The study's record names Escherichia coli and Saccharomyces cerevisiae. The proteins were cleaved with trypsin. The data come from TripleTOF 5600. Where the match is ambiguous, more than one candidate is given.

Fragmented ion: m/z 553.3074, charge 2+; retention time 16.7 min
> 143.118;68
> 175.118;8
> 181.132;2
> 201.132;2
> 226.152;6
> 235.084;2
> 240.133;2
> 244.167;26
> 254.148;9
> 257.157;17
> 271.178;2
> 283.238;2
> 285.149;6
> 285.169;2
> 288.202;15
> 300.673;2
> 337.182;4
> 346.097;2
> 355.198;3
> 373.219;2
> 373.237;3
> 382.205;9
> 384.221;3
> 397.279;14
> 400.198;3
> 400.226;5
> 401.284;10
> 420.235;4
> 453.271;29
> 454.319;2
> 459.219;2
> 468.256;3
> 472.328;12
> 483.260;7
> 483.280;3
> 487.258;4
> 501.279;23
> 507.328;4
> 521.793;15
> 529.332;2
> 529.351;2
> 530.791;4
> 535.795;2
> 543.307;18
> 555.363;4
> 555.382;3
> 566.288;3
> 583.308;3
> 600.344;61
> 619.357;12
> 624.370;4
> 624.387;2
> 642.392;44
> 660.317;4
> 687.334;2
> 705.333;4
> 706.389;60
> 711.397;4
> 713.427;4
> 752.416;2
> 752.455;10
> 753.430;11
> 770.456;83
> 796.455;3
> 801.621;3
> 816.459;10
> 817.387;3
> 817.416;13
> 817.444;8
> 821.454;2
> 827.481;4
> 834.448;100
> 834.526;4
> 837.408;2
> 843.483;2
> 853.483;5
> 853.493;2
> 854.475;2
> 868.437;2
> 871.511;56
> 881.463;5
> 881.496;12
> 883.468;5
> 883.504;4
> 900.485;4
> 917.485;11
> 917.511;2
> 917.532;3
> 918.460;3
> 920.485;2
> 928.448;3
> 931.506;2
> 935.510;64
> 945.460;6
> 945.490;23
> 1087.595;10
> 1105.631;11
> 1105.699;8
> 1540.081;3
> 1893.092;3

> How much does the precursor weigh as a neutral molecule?
A neutral mass of 1104.600 Da follows from (m/z − 1.00728) × 2.

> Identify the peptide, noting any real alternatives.
(cam)-LTQSM(ox)AIIR (85%)

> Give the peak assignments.
m/z 175.12: y1
m/z 288.20: y2
m/z 401.28: y3
m/z 472.33: y4
m/z 619.36: y5
m/z 706.39: y6
m/z 834.45: y7
m/z 935.51: y8
m/z 468.26: y8 2+
m/z 400.23: b3
m/z 487.26: b4
m/z 705.33: b6
m/z 931.51: b8
m/z 271.18: y2-NH3
m/z 454.32: y4-H2O
m/z 555.36: y5-CH4SO
m/z 770.46: y7-CH4SO
m/z 816.46: y7-H2O
m/z 817.42: y7-NH3
m/z 871.51: y8-CH4SO
m/z 917.49: y8-H2O
m/z 918.46: y8-NH3
m/z 254.15: b2-H2O
m/z 382.21: b3-H2O
m/z 143.12: a1
m/z 244.17: a2

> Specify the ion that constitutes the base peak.
The signal at m/z 834.448 corresponds to y7, namely the last 7 residues (QSMAIIR), charge 1+.

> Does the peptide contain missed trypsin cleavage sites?
Zero missed sites.